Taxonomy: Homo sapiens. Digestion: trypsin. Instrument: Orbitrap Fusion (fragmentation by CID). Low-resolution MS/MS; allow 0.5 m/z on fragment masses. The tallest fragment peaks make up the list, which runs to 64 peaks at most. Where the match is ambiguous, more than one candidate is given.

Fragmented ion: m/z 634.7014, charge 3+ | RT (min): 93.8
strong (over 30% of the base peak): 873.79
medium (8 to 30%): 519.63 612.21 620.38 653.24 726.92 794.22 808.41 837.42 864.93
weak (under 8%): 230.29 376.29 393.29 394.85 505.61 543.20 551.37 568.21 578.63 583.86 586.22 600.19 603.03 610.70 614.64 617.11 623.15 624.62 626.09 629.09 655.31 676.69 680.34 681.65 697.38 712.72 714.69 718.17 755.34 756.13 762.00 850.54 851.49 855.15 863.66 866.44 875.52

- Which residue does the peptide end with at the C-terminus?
  Arginine, symbol R.

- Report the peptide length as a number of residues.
  Length: 12 residues.

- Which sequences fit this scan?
  [+229.1629]-YGTEK[+229.1629]PLGFYIR, very strong

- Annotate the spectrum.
  519.63 = b5^2+, 612.21 = y8^2+, 624.62 = b7^2+, 653.24 = b8^2+, 676.69 = y9^2+, 680.34 = b4, 755.34 = y11^2+, 808.41 = b10^2+, 864.93 = b11^2+